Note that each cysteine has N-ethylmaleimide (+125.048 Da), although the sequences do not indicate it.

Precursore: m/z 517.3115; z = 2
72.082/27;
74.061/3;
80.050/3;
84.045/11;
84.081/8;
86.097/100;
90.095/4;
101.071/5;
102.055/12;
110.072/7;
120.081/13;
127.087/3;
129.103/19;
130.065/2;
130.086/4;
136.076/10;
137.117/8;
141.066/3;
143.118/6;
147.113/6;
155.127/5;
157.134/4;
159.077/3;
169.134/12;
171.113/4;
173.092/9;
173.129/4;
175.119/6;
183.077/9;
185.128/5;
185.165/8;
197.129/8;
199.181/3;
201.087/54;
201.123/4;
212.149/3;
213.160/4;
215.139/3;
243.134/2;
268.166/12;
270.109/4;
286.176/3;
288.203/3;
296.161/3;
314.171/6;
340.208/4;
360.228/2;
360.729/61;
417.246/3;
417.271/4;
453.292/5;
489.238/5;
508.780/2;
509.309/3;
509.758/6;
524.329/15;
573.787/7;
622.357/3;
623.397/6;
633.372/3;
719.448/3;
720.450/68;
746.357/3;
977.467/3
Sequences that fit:
1) EAIPVALQGK(+8.01) (prob. 0.99)
Theoretical neutral mass: 1032.6059 Da | Mass error: +2.5 ppm | Protein's organism: Drosophila melanogaster | Neutral mass: 1032.608 Da | Order not fixed by the main ion series: E1-A2
Peak labels:
ion	m/z
y1	155.127
y2	212.149
y3	340.208
y4	453.292
y5	524.329
y6	623.397
y7	720.450
y7(2+)	360.729
y8(2+)	417.271
b2	201.087
b3	314.171
y1-H2O	137.117
b2-H2O	183.077
b3-H2O	296.161
a1	102.055
a2	173.092
a3	286.176
internal-VA-CO	143.118
internal-AI-CO	157.134
internal-PV-CO	169.134
internal-VA	171.113
internal-AI	185.128
internal-PV	197.129
internal-PVA	268.166
internal-PVALQ	509.309
V immonium	72.082
E-H2O immonium	84.045
L/I immonium	86.097
Q immonium	101.071

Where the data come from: Sample species: Drosophila melanogaster. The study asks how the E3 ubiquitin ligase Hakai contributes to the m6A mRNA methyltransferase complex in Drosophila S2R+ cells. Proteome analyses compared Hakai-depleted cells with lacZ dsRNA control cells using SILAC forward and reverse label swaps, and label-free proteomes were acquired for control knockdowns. Sample conditions: strain: S2R+; material: cells; silac mix: Hakai knockdown (heavy) vs lacZ control knockdown (light), forward. Protease for the digest: trypsin. The instrument was Q Exactive Plus, and the fragmentation method was HCD.